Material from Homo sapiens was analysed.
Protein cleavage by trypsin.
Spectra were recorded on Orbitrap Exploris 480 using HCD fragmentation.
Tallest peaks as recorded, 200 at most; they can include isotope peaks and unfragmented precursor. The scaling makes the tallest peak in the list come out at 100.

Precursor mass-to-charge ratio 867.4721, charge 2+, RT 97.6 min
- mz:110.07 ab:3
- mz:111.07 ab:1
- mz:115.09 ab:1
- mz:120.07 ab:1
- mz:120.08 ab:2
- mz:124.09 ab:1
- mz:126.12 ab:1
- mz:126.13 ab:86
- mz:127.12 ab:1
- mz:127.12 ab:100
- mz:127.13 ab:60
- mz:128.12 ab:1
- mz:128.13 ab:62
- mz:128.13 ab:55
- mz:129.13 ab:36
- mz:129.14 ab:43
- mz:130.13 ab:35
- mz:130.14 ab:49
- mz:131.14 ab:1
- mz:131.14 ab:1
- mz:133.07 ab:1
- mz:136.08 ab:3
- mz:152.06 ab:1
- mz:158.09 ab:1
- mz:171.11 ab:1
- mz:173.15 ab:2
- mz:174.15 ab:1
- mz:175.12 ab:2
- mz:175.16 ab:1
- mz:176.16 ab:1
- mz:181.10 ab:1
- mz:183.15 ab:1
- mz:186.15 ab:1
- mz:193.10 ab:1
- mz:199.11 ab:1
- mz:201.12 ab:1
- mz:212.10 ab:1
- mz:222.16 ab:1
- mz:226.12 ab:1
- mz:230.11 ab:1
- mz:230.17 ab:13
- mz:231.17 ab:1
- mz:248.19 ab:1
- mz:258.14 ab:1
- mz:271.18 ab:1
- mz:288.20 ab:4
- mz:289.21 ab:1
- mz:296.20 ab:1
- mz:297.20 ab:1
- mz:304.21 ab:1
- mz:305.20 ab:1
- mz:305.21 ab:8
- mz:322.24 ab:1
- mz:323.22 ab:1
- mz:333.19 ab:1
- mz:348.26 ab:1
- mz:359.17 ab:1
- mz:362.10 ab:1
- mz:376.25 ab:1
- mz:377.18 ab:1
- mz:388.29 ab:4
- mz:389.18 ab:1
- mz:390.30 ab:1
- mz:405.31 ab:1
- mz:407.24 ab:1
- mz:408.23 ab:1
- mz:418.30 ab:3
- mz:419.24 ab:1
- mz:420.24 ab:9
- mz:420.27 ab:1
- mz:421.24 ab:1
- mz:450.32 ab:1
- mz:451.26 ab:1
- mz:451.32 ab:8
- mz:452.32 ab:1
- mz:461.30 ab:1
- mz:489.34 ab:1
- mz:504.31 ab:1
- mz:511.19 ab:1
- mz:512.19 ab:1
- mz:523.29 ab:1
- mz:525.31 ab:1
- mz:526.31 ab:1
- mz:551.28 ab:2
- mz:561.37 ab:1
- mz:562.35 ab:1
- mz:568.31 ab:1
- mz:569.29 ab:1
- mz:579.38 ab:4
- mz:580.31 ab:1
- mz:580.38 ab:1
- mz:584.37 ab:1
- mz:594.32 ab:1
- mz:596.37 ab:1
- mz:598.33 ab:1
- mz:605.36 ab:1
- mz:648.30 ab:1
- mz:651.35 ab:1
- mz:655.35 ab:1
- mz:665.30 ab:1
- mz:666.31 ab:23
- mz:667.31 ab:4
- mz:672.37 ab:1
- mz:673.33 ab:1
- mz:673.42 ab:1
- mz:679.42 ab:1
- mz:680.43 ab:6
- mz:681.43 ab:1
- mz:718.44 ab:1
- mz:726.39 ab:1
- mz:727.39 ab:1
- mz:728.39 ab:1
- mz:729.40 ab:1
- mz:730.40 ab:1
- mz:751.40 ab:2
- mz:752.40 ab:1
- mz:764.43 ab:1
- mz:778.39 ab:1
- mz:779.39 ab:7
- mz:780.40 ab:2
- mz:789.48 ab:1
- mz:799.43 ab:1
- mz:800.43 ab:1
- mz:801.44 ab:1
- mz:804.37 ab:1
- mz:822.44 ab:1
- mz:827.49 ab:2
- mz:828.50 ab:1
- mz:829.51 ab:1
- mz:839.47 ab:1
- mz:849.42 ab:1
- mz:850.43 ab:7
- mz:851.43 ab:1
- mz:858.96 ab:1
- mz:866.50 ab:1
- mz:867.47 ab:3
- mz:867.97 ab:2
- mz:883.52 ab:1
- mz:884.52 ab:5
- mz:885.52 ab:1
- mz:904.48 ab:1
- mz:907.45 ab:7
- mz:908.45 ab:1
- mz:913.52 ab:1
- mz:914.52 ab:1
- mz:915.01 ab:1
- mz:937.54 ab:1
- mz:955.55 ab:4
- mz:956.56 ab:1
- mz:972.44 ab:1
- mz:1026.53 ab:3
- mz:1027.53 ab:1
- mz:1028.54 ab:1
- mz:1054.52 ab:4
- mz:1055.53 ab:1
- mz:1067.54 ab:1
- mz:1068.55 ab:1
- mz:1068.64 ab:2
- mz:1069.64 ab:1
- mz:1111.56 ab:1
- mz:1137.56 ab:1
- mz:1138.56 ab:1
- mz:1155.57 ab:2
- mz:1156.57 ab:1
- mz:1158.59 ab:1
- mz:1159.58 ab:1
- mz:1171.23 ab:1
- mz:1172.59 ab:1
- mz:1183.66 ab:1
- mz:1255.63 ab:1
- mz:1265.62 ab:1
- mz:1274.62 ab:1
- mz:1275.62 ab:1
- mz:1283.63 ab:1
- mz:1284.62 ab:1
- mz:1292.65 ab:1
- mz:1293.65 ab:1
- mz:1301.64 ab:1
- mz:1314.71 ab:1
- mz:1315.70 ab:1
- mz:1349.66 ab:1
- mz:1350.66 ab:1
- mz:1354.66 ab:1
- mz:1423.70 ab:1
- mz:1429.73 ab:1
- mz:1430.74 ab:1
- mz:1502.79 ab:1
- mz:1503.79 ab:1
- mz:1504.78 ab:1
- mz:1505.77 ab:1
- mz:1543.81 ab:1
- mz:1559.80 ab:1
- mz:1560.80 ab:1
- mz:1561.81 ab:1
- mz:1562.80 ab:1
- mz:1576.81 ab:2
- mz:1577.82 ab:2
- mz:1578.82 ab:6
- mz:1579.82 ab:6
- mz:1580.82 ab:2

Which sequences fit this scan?
(tmtpro)-DMDIAGFTQK(tmtpro), 99%

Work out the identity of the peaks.
127.12: tag reporter
126.13: tag reporter
128.13: tag reporter
127.13: tag reporter
128.13: tag reporter
130.14: tag reporter
129.14: tag reporter
129.13: tag reporter
130.13: tag reporter
666.31: b3
420.24: b1
451.32: y1
305.21: cleaved tag
779.39: b4
907.45: b6
850.43: b5
680.43: y3
884.52: y5
955.55: y6
1054.52: b7
579.38: y2
667.31: b3 M+1
867.47: precursor²⁺
1026.53: a7
827.49: y4
751.40: a4
551.28: b2
1068.64: y7
1155.57: b8
780.40: b4 M+1
867.97: precursor²⁺ M+1
120.08: F immonium
908.45: b6 M+1
562.35: y2-NH3
131.14: tag reporter
885.52: y5 M+1
851.43: b5 M+1
956.56: y6 M+1
131.14: tag reporter
681.43: y3 M+1
421.24: b1 M+1
1055.53: b7 M+1
1069.64: y7 M+1
1027.53: a7 M+1
1283.63: b9
1314.71: y9
1137.56: b8-H2O
523.29: a2
452.32: y1 M+1
1156.57: b8 M+1
822.44: a5
126.12: tag reporter
580.38: y2 M+1
561.37: y2-H2O
1284.62: b9 M+1
1183.66: y8
1265.62: b9-H2O
828.50: y4 M+1
230.11: int(TQ)
752.40: a4 M+1
377.18: int(FTQ)
1315.70: y9 M+1
1138.56: b8-H2O M+1
858.96: precursor-NH3²⁺
648.30: b3-H2O
359.17: int(FTQ-H2O)
937.54: y6-H2O
212.10: int(TQ-H2O)
1028.54: a7 M+2
1255.63: a9

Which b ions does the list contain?
b1, b2, b3, b4, b5, b6, b7, b8 and b9.